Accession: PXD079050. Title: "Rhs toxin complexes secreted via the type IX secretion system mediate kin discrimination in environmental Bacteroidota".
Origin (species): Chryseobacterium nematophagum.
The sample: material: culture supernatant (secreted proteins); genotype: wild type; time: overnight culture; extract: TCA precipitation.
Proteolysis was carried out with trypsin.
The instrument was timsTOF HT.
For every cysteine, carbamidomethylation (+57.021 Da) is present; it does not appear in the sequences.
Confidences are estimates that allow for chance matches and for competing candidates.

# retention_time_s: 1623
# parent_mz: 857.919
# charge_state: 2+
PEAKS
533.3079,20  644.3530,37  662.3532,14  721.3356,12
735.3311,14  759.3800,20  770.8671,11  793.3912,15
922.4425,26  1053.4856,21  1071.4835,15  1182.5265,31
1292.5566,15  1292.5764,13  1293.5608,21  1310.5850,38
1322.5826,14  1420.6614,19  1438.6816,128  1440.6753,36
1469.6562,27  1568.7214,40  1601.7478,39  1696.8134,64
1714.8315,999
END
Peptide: LYKQEMYDHNFVK
ID confidence: 0.99
Other possibilities: nothing close
Mods: none
Chemical formula: C79H115N19O22S
Matched intensity: 92%
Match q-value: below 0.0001
Taxon: Chryseobacterium nematophagum
Neutral mass: 1713.823 Da
Residues whose order the peaks leave open: H9-N10
Fragment matches: b4 = 533.3079 | y5 = 644.3530 | b5 = 662.3532 | b11++ = 735.3311 | y6 = 759.3800 | b6 = 793.3912 | y7 = 922.4425 | y8 = 1053.4856 | b8 = 1071.4835 | y9 = 1182.5265 | y10-H2O = 1292.5764 | y10-NH3 = 1293.5608 | y10 = 1310.5850 | b10 = 1322.5826 | y11-H2O = 1420.6614 | y11 = 1438.6816 | b11 = 1469.6562 | b12 = 1568.7214 | y12 = 1601.7478 | p = 1714.8315